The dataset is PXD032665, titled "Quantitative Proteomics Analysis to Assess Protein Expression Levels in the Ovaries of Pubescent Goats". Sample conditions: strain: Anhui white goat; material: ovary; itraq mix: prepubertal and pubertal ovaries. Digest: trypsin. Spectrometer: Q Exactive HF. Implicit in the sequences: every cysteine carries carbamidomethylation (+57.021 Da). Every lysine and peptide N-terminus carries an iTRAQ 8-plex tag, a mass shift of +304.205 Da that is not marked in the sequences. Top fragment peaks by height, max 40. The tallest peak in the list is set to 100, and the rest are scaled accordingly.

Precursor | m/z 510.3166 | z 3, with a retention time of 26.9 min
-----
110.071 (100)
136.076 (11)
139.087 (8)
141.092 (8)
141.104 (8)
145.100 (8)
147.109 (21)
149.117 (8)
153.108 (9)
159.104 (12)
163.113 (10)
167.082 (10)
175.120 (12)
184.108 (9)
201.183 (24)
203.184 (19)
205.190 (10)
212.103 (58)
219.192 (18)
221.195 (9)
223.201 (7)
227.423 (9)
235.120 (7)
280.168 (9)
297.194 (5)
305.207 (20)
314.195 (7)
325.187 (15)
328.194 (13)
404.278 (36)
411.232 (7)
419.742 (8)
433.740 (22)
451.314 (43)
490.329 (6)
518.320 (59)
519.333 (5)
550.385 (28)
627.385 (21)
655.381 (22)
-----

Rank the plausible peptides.
VNHPNIVK - 99%

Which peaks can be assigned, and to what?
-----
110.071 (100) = imm(H)
136.076 (11) = ?
139.087 (8) = ?
141.092 (8) = ?
141.104 (8) = ?
145.100 (8) = ?
147.109 (21) = ?
149.117 (8) = ?
153.108 (9) = ?
159.104 (12) = ?
163.113 (10) = ?
167.082 (10) = ?
175.120 (12) = ?
184.108 (9) = internal PN-CO
201.183 (24) = ?
203.184 (19) = ?
205.190 (10) = ?
212.103 (58) = internal PN
219.192 (18) = ?
221.195 (9) = ?
223.201 (7) = ?
227.423 (9) = ?
235.120 (7) = internal HP
280.168 (9) = ?
297.194 (5) = ?
305.207 (20) = ?
314.195 (7) = ?
325.187 (15) = internal PNI
328.194 (13) = b3^2+
404.278 (36) = b1
411.232 (7) = ?
419.742 (8) = ?
433.740 (22) = b5^2+
451.314 (43) = y1
490.329 (6) = a2
518.320 (59) = b2
519.333 (5) = ?
550.385 (28) = y2
627.385 (21) = a3
655.381 (22) = b3
-----

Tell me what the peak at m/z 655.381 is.
m/z 655.381 is due to b3, that is, the first 3 residues (VNH), charge 1+.

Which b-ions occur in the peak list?
b1, b2, b3 and b5.

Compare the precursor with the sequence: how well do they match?
The calculated m/z is 510.3188, so the error is -4.4 ppm.